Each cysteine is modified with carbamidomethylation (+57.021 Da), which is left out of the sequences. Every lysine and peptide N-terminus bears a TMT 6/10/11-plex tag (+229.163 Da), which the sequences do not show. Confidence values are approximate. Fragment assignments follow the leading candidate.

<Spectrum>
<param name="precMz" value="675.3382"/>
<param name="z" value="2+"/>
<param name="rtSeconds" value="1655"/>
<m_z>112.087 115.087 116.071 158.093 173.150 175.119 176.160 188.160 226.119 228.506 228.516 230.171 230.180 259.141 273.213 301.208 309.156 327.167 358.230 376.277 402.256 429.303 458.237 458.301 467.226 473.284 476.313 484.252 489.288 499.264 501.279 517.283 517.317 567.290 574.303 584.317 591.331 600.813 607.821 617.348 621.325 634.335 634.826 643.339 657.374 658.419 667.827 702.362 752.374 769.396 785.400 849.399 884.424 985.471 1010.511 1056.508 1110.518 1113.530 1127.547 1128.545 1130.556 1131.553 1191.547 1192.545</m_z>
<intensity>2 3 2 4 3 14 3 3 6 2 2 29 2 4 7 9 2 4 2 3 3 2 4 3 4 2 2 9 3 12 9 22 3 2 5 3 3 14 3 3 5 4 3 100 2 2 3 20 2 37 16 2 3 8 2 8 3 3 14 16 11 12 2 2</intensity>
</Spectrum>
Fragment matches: 643.34 is parent-64^2, 769.40 is y7-64, 230.17 is whole tag, 517.28 is b3, 702.36 is b5, 785.40 is b6-64, 175.12 is y1, 501.28 is y4, 301.21 is b1, 484.25 is y4-17, 985.47 is y9-64, 1056.51 is b8-18, 273.21 is a1, 574.30 is b4, 259.14 is y2-17, 327.17 is int. PQT, 158.09 is y1-17, 884.42 is y8-64, 402.26 is b2, 489.29 is a3, 584.32 is y5-64, 1010.51 is b8-64, 849.40 is b6, 309.16 is int. PQT-18, 112.09 is Imm-R-17
Best hit: ATDGQM(ox)PQTR (99%)
Chemical formula: C51[13C]4H93N16[15N]O20S | Calculated mass: 1348.6608 Da | Intensity explained: 66% | Protein match: Elongation factor Tu, mitochondrial (TUF1, P02992) | Position in protein: 144-153 | Protein's organism: Saccharomyces cerevisiae | Precursor neutral mass: 1348.662 Da | Order not fixed by the main ion series: P7-T9

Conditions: Sample from Saccharomyces cerevisiae. Nuclei isolated with a kit, bead-beaten in urea buffer, reduced, alkylated, methanol/chloroform precipitated, trypsin digested, C18 desalted, TMT labelled and pooled; nano C18 LC, 2 h gradient, Q Exactive HF-X, HCD MS2. Experimental condition: strain: BY4743 (diploid); material: isolated nuclei. enzyme=trypsin.